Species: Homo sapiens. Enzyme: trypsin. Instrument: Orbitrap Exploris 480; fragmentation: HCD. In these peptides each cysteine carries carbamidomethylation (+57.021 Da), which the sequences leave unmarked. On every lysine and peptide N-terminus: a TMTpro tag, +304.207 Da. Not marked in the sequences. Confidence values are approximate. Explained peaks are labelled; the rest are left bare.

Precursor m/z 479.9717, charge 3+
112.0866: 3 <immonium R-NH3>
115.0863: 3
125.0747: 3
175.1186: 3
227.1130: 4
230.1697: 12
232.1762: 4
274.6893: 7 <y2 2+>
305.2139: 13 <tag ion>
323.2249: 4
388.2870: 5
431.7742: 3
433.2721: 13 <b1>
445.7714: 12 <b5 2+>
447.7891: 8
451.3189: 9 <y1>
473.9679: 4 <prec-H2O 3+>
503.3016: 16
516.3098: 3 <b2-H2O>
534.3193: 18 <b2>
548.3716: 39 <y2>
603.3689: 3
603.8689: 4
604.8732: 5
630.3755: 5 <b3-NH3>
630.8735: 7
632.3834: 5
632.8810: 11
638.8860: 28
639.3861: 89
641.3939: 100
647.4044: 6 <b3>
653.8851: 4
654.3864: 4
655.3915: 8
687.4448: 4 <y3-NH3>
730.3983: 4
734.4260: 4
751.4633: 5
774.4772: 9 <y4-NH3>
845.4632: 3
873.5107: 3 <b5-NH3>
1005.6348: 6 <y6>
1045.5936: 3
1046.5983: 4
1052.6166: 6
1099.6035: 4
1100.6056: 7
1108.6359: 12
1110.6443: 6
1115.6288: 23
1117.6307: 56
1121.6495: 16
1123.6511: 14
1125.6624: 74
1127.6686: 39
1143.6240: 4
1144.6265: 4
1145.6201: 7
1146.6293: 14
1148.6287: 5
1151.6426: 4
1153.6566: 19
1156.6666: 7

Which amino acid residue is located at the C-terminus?
That is lysine (K).

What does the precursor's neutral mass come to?
By the relation M = (m/z − 1.00728) × 3, M is 1436.893 Da.

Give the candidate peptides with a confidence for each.
QTISRPK, very strong, 99%

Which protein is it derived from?
Immunoglobulin heavy constant mu (IGHM, P01871), residues 316 to 322 (not unique: other genes encoding it, 1).

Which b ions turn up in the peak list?
b1, b2, b3 and b5.

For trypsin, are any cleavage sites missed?
It has none.